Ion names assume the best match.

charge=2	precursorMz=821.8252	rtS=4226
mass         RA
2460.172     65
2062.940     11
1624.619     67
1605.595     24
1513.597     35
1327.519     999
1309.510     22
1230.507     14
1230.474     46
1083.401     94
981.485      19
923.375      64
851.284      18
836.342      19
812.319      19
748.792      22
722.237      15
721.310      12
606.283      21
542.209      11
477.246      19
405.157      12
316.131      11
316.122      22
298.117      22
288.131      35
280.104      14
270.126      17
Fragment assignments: {"a_2": 288.131, "b_2-H2O": 298.117, "b_2": 316.131, "PFC(cam) internal": 405.157, "y_4": 477.246, "y_9²⁺": 542.209, "y_5": 606.283, "y_6": 721.310, "y_12-NH3²⁺": 748.792, "y_7": 836.342, "y_8": 923.375, "y_9": 1083.401, "y_10": 1230.474, "y_11-H2O": 1309.510, "y_11": 1327.519, "y_12": 1513.597}
Proposed peptide: EWPFC(cam)SDDEWGSK - firm
Molecular formula: C73H95N17O25S | Calculated monoisotopic mass: 1641.6406 Da | Mass error: -2.9 ppm | Explained intensity: 83% | Bonds covered: 9 of 12 | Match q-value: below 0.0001 | Source protein: Fibrinogen alpha chain (fga, A0A8C9XMM1) | Measured neutral mass: 1641.636 Da

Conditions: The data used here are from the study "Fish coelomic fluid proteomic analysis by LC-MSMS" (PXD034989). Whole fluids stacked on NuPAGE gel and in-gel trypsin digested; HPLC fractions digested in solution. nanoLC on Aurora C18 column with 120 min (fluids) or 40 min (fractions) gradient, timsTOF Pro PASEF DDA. The proteins had been digested by trypsin. Measured on timsTOF Pro.